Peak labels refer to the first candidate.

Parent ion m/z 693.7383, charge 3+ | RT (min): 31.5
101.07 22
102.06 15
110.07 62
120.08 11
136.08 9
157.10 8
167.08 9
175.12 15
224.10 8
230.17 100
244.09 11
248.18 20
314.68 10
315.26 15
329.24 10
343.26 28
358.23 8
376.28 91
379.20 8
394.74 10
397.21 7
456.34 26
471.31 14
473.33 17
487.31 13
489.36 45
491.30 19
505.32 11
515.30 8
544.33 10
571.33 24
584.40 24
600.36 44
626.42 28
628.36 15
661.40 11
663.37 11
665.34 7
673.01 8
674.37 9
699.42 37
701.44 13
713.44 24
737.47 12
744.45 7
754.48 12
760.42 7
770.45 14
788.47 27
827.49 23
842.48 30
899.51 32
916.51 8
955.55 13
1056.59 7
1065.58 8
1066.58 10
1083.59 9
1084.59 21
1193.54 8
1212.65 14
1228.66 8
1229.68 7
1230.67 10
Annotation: [(376.28, "y1 +K(+229.16)"), (489.36, "y2 +L"), (626.42, "y3 +H"), (754.48, "y4 +Q"), (343.26, "b1 +(+229.16)-L"), (456.34, "b2 +I"), (584.40, "b3 +Q"), (699.42, "b4 +D"), (827.49, "b5 +Q"), (955.55, "b6 +Q"), (1084.59, "b7 +E"), (1212.65, "b8 +Q"), (1066.58, "b7-H2O"), (315.26, "a1"), (1056.59, "a7"), (101.07, "Imm-Q"), (102.06, "Imm-E"), (110.07, "Imm-H"), (230.17, "whole tag")]
Ranked matches:
#1 (+229.16)-LIQDQQEQIQHLK(+229.16)	confident, 99%
Mods: a TMT 6/10/11-plex tag on the N-terminus and a TMT 6/10/11-plex tag on K13
Mass error: +2.0 ppm
Backbone bonds with an ion: 12 of 12
Source protein: DNA repair protein RAD50 (RAD50, Q92878)
Position in protein: 852-864
Precursor neutral mass: 2078.193 Da
Residues whose order the peaks leave open: none

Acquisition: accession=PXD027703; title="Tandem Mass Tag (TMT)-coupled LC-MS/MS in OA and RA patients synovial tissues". Organism of origin: Homo sapiens. The sample: run type: fraction series; material: synovial tissue; mixed groups: rheumatoid arthritis pools and osteoarthritis pools; extract: high pH reversed-phase peptide fraction. The digest was prepared with trypsin. Acquisition: HCD on Q Exactive.